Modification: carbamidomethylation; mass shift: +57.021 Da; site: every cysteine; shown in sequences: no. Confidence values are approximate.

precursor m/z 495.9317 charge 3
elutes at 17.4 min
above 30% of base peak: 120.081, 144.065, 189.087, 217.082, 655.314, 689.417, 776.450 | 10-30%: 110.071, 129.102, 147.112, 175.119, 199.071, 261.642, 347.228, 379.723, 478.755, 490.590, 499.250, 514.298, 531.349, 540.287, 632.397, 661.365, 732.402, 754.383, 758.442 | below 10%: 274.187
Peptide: KGTVQFAVDEHVR
Confidence: 0.99
PTMs: none
Calculated monoisotopic mass: 1484.7736 Da
Explained intensity: 30%
Bonds covered: 7 of 12
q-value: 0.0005
Order taken from the database: K1-Q5, E10-H11
Fragment assignments:
immonium H: 110.071
immonium F: 120.081
y1: 175.119
y4-18^2+: 261.642
y2: 274.187
b5: 514.298
y4: 540.287
y5: 655.314
b6: 661.365
b7: 732.402
y6: 754.383

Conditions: Recorded for this sample: material: biological traces on historical clothing; extract: SDS-PAGE single band, trypsin digest. For digestion, trypsin was used. The spectra were recorded on Orbitrap Astral.